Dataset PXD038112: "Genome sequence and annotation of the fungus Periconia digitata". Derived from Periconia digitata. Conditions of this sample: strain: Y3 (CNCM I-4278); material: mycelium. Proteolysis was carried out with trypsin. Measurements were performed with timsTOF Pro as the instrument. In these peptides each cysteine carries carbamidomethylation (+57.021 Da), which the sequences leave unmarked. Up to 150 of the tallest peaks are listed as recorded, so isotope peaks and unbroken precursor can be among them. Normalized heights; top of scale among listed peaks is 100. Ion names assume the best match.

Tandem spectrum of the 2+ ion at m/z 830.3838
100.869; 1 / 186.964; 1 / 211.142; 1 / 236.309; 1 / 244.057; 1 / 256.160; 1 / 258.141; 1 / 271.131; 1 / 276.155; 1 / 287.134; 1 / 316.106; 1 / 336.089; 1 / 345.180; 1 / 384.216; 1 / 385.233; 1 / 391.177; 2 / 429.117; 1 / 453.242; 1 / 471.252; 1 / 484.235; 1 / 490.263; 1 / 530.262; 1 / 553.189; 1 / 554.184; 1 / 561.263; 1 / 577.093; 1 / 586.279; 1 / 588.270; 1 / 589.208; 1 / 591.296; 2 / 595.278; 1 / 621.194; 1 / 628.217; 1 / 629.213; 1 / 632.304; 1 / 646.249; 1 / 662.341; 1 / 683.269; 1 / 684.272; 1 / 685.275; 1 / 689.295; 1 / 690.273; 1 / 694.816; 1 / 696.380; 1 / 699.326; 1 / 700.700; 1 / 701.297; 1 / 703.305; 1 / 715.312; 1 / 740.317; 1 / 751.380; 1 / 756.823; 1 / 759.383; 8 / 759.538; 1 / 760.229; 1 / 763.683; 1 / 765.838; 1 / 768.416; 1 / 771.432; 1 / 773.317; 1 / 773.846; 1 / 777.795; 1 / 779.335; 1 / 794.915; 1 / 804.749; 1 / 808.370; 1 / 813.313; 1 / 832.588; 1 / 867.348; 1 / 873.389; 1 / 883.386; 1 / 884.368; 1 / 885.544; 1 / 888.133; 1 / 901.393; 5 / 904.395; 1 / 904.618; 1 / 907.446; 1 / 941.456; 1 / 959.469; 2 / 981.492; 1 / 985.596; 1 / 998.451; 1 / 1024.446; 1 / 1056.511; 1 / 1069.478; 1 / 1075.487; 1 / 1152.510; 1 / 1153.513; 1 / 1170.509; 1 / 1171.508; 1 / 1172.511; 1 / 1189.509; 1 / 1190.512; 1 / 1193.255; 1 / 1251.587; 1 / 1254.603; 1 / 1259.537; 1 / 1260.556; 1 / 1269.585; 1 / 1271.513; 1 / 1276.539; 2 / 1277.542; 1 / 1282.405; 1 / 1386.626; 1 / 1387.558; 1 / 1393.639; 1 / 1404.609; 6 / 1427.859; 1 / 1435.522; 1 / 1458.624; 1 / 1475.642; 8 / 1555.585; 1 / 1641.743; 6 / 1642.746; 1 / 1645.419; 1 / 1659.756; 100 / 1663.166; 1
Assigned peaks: 256.160 is b3+, 258.141 is y2-H2O+, 276.155 is y2+, 287.134 is internal AQS, 384.216 is b4+, 391.177 is y3+, 453.242 is b5-H2O+, 471.252 is b5+, 484.235 is internal PATVD, 586.279 is b6+, 591.296 is y5+, 662.341 is y6+, 701.297 is b7+, 759.383 is y7+, 773.846 is y15++, 813.313 is b8-NH3+, 873.389 is a9+, 883.386 is b9-H2O+, 884.368 is b9-NH3+, 901.393 is b9+, 941.456 is y9-H2O+, 959.469 is y9+, 998.451 is b10+, 1069.478 is b11+, 1152.510 is b12-H2O+, 1153.513 is b12-H2O+ isotope, 1170.509 is b12+, 1171.508 is b12+ isotope, 1172.511 is b12+ 2nd isotope, 1189.509 is y11+, 1190.512 is y11+ isotope, 1251.587 is b13-H2O+, 1259.537 is y12-NH3+, 1269.585 is b13+, 1276.539 is y12+, 1277.542 is y12+ isotope, 1387.558 is y13-NH3+, 1404.609 is y13+, 1458.624 is y14-NH3+, 1475.642 is y14+, 1659.756 is precursor+
Best candidate: LAAQSDDEAPATVDEK
How sure: confident, 99%
PTMs: none | Calculated mass: 1658.7635 Da | Mass error: -6.3 ppm | Intensity explained: 86% | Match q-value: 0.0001 | Source protein: Uncharacterized protein (PDIGIT_LOCUS15245, A0A9W4UX82) | Protein's organism: Periconia digitata | Residues whose order the peaks leave open: E8-A9, E15-K16